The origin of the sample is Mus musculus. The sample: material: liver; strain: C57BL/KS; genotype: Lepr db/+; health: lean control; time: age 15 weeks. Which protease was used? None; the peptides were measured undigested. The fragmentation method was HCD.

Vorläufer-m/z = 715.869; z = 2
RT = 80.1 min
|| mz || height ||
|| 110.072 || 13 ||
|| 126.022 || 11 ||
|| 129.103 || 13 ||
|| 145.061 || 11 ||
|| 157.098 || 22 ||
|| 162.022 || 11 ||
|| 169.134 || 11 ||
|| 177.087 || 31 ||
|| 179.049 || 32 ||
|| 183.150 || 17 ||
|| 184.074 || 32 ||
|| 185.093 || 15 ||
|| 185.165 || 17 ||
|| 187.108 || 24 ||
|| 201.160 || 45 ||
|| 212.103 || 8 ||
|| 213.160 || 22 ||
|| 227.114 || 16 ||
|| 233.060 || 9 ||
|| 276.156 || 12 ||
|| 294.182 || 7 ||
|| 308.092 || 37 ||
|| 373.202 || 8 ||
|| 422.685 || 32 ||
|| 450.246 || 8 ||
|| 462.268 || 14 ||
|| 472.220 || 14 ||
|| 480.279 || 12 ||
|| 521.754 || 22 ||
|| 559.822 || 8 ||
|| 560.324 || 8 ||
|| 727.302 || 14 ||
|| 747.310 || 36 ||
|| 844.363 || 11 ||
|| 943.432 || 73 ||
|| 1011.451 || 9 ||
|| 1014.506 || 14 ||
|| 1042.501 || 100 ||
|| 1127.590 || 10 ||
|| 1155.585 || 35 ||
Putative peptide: (+42.01)-MNTRSDPVVIVSA (firm, 99%)
PTMs: acetylation on the N-terminus; Calculated mass: 1429.7235 Da; Protein: Acetyl-Coenzyme A acetyltransferase 3 (Acat3, Q80X81); Species: Mus musculus; Measured neutral mass: 1429.723 Da
Identified fragments: 177.087 [y2+]; 185.165 [int VI-CO]; 187.108 [int VS]; 213.160 [int VI]; 276.156 [y3+]; 422.685 [b7++]; 472.220 [b8++]; 521.754 [b9++]; 747.310 [b6+]; 844.363 [b7+]; 943.432 [b8+]; 1014.506 [a9+]; 1042.501 [b9+]; 1127.590 [a10+]; 1155.585 [b10+]